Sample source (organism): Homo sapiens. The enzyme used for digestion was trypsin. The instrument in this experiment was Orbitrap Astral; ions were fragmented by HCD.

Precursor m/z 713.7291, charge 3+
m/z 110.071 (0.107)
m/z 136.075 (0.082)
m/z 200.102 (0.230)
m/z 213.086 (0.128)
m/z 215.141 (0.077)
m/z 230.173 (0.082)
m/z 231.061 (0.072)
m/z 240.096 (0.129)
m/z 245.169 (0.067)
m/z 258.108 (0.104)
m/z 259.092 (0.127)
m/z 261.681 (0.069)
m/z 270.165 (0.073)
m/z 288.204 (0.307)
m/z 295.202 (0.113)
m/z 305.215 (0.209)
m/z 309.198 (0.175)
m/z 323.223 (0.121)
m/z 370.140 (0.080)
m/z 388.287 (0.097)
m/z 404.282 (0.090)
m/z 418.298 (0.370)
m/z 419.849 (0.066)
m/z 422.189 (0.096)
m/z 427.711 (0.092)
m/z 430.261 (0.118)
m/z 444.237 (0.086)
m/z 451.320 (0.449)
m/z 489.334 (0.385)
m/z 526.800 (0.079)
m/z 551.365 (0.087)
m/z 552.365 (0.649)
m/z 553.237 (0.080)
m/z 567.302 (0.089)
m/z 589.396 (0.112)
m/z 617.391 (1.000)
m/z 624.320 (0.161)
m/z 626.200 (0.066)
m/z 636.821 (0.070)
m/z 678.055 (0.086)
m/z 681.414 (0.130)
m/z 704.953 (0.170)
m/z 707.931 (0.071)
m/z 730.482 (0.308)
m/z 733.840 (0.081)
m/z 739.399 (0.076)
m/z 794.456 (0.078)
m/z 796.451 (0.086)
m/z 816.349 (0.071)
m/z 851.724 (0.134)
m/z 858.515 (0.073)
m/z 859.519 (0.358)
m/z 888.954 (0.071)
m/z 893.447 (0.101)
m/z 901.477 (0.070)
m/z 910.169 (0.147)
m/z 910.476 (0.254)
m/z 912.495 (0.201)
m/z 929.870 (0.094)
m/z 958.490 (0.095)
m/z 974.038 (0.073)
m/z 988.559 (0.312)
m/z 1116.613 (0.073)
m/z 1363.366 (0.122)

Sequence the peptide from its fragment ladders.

Since the precursor at m/z 713.7291 has charge 3+, its neutral mass is 2138.165 Da.

We read the y series from the C-terminus, starting from water plus a proton (19.018):
y1 451.320: +432.302 = K(+304.21)
y2 552.365: +101.045 = T
y3 681.414: +129.049 = E
y5 910.476: +229.062 = a gap, perhaps D + N
Beyond the last y ion, up to the whole peptide (MH+): 1228.70 = a gap, left open

b series, read from the N-terminus, beginning at a proton (1.007):
b1 418.298: +417.291 = L/I with the terminal +304.21
b2 489.334: +71.036 = A
b3 617.391: +128.057 = Q
b4 730.482: +113.091 = L/I
b5 859.519: +129.037 = E
b6 988.559: +129.040 = E
b7 1116.613: +128.054 = Q

Given the precursor mass, the b ion at 1116.613 and the y ion at 910.476 break bonds that are 113.09 apart: L/I

Together the steps give [TMTpro]-LAQLEEQL[gap 229.062]ETK[TMTpro], with each open stretch written as its mass. Each L may be isoleucine.

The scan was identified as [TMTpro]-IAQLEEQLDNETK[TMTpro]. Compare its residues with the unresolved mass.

229.062 = DN (calculated 229.070)
The whole peptide comes to 2138.172 Da, against 2138.165 measured.

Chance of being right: 99%
Marked peaks: int(AQ) at 200.102, int(EQ-H2O) at 240.096, int(EQ) at 258.108, int(EE) at 259.092, whole tag at 305.215, b1 at 418.298, y1 at 451.320, b2 at 489.334, y2 at 552.365, y7-H2O²⁺ at 567.302, a3 at 589.396, b3 at 617.391, y3 at 681.414, b4 at 730.482, b5 at 859.519, y5-NH3 at 893.447, y5 at 910.476, b6 at 988.559, b7 at 1116.613